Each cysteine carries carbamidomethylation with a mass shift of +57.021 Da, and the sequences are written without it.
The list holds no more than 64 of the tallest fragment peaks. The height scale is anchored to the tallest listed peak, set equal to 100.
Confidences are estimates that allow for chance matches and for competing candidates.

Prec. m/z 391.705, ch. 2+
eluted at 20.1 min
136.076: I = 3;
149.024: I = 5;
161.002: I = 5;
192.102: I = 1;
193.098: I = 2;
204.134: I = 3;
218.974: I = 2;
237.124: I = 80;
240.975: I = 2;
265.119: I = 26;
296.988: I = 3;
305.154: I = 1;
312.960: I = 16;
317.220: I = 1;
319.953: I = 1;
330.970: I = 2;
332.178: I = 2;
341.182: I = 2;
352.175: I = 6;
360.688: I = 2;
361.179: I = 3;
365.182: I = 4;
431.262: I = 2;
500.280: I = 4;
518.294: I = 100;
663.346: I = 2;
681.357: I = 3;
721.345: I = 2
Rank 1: TYSNLGK
Assignment confidence: confident
Protein: Merozoite surface protein MSA180 (PF3D7_1014100, Q8IJQ4)
Location: 790-796
Marked peaks: y5 518.294 | a2 237.124 | b2 265.119 | y5-18 500.280 | y6 681.357 | y2 204.134 | imm. Y 136.076 | y6-18^2 332.178 | y6-18 663.346 | y6^2 341.182 | y4 431.262 | y3 317.220

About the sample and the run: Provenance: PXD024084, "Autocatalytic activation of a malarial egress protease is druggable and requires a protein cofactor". Derived from Plasmodium falciparum 3D7. Conditions of this sample: material: schizonts (in human erythrocytes); extract: anti-HA immunoprecipitate, SDS-PAGE gel band; fraction: gel band J. Protein cleavage by trypsin. Mass spectrometer Orbitrap Fusion Lumos, fragmentation CID.